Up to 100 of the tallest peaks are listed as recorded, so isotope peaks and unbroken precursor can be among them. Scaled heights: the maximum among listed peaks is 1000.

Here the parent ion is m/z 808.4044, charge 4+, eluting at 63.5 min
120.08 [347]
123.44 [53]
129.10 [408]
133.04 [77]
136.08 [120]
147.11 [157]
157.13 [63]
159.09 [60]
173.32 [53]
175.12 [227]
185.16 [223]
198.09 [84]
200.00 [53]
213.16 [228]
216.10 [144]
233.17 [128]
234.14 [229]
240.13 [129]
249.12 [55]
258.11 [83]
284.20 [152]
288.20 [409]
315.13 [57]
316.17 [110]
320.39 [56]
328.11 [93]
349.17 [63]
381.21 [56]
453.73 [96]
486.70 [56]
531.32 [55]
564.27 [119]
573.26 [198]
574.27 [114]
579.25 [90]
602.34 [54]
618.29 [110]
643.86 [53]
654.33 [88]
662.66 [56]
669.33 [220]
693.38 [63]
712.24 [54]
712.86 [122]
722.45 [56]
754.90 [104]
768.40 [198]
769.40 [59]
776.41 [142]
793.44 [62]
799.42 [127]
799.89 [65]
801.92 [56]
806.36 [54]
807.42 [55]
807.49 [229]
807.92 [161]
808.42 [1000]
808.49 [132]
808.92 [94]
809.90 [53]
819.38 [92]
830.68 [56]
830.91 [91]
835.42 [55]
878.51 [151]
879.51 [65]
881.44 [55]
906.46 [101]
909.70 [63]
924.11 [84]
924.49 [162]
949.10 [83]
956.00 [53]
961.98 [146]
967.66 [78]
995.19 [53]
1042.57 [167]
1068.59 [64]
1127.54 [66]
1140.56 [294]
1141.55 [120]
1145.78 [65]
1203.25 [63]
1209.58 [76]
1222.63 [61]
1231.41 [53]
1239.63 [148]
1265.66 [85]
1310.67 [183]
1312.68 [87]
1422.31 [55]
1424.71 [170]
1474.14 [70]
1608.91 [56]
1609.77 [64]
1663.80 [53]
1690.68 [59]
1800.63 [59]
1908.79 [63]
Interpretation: LVAFC[Carbamidomethyl]PFASSQVALENANAVSEGVVHEDLR via the M+1 peak
Reliability: good, 90%
Also possible: none close
Mods: carbamidomethylation on C5
Explained intensity: 34%
Protein: Nucleolar protein 56 (NOP56, O00567)
Residues: 48-77
Taxon: Homo sapiens
Stretches of unproven order: L1-V2, F4-F7, S9-V12, A13-A17, S21-E22, G23-V24, H26-D28
Ion assignments:
m/z 175.12: y1
m/z 288.20: y2
m/z 669.33: y5
m/z 768.40: y6
m/z 924.49: y8
m/z 1140.56: y10
m/z 1239.63: y11
m/z 1310.67: y12
m/z 1424.71: y13
m/z 712.86: y13++
m/z 961.98: y18++
m/z 213.16: b2
m/z 284.20: b3
m/z 835.42: b7
m/z 906.46: b8
m/z 185.16: a2
m/z 315.13: ENA internal
m/z 316.17: PFA internal
m/z 618.29: PFASSQ internal
m/z 120.08: immonium F
m/z 133.04: immonium C(cam)
m/z 769.40: y6 isotope
m/z 1141.55: y10 isotope

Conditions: Biological source: Homo sapiens. The sample: clinical group: histologically normal; time: fetal; material: testis; extract: basic reversed-phase peptide fractionation; method: basic reversed-phase fractionation, LTQ Orbitrap Elite; fraction: 01. The enzyme used for digestion was trypsin. For these spectra the fragmentation method was HCD.